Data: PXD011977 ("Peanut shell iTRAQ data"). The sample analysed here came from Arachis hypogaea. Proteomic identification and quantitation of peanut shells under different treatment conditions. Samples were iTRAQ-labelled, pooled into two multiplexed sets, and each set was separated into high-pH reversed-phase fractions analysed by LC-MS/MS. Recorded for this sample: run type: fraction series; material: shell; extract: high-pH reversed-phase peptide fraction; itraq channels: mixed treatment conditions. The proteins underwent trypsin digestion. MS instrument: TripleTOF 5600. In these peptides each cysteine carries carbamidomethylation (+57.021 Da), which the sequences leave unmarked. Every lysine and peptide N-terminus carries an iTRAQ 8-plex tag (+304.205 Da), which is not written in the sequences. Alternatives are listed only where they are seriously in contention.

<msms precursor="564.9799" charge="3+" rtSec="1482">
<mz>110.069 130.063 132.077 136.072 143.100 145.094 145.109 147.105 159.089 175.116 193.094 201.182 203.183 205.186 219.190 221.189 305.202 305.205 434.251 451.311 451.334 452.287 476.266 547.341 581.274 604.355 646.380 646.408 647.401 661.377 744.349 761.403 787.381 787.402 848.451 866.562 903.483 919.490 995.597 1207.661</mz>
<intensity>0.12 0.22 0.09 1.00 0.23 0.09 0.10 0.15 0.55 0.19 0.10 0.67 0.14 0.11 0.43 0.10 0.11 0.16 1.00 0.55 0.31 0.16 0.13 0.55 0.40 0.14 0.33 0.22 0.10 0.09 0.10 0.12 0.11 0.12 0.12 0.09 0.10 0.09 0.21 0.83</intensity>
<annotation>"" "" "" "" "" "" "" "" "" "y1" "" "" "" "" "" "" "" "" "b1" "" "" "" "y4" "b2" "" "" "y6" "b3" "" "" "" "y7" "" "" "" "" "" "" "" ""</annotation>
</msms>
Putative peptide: EIVQASDGIMVAR, probability 0.99
Formula: C65[13C]7H125N20[15N]O23S
Precursor error: -0.3 ppm
Explained intensity: 24%
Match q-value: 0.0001
Stretches of unproven order: Q4-S6, G8-I9, M10-A12